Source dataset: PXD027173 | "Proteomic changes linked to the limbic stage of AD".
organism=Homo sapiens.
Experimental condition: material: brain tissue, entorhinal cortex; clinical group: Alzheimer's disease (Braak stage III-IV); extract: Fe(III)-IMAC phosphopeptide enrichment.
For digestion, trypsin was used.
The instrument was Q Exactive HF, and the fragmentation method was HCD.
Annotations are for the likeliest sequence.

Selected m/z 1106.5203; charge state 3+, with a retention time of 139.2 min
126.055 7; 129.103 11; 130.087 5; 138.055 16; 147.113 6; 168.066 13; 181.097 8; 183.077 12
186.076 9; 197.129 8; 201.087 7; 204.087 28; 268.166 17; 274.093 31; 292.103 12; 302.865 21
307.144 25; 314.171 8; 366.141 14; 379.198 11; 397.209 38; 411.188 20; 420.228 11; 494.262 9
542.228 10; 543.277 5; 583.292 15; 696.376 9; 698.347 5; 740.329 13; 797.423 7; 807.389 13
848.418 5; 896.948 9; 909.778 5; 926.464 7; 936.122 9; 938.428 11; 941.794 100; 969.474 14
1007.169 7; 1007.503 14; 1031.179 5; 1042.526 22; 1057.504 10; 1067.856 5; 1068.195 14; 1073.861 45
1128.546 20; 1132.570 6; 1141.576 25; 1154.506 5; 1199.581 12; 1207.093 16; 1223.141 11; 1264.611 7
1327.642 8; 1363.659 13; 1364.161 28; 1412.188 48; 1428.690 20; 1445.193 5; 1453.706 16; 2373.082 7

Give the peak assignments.
1412.188: y25++
1073.861: parent-H3PO4+++
397.209: b4-H3PO4
1364.161: y24++ iso1
307.144: y2
1141.576: y20++
1042.526: y18++
1128.546: y9
1428.690: y12
411.188: int PPTD
1453.706: y26-H3PO4++
1207.093: y21++
583.292: y4
366.141: int ALT[Phospho]
807.389: b8-H3PO4
1363.659: y24++
1199.581: y10
183.077: b2-H2O
420.228: y3
129.103: y1-H2O
938.428: b9-H3PO4
1057.504: y8
542.228: int PPTDM
494.262: b5-H3PO4
696.376: y5
1327.642: y11
314.171: b3
797.423: y6
201.087: b2
926.464: y7
1264.611: y22++
147.113: y1
1132.570: y20-H2O++
130.087: y1-NH3
543.277: int PTTDK

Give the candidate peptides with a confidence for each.
[Acetyl]-SALT[Phospho]PPTDMPTPTTDKITQAAMETIYLC[Carbamidomethyl]K
Confidence: very high, 99%
Close rivals: none

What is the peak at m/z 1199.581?
The peak at m/z 1199.581 belongs to y10, i.e. the last 10 residues (AAMETIYLCK), charge 1+.

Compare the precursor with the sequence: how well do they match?
The mass error is +2.2 ppm, as the calculated m/z is 1106.5179.

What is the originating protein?
Protein RUFY3 (RUFY3, Q7L099), residues 2 to 30.